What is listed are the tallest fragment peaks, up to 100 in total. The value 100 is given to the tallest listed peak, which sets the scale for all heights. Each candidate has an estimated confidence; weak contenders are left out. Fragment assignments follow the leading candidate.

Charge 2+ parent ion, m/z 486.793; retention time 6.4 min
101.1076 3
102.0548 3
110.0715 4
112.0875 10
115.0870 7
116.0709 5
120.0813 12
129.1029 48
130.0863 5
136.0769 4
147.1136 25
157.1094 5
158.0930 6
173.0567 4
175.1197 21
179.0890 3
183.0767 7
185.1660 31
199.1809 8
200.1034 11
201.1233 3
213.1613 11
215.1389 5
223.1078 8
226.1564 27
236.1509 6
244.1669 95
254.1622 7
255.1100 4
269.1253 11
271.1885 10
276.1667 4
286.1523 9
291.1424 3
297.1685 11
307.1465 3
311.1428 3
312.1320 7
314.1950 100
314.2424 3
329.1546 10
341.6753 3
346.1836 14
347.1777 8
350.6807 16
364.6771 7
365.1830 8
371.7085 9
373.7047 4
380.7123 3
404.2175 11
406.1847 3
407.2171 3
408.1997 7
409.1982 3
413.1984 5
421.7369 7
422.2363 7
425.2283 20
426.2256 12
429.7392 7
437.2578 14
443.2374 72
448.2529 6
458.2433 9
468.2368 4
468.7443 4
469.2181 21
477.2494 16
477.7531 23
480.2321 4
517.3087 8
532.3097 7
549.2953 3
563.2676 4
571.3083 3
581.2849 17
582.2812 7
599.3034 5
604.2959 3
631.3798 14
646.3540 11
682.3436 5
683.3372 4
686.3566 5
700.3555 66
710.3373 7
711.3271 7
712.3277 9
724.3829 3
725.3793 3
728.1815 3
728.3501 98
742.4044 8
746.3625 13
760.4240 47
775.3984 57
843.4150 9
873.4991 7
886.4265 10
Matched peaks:
101.11  immonium K
102.05  immonium E
129.10  y1-H2O+
130.09  y1-NH3+
147.11  y1+
185.17  a2+
213.16  b2+
371.71  y7-H2O++
380.71  y7++
404.22  y4+
437.26  y8++
532.31  y5+
631.38  y6+
742.40  y7-H2O+
760.42  y7+
873.50  y8+
Matches: {"VIEVKAGEK": "90%"}
Mods: none | Elemental formula: C43H77N11O14 | Calculated mass: 971.5651 Da | Matched intensity: 18% | Cleavages seen: 6 of 8 | Protein match: 4-hydroxy-3-methylbut-2-enyl diphosphate reductase (ispH, A0A8S0WGN4) | Residues: 637-645 | Order not shown by the fragments: A6-E8

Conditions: The sample analysed here came from Acididesulfobacillus acetoxydans. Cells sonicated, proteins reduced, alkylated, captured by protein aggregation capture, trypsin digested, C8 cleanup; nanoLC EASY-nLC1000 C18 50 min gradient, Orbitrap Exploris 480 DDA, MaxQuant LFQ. The protease here was trypsin. Fragmentation: HCD; instrument: Orbitrap Exploris 480.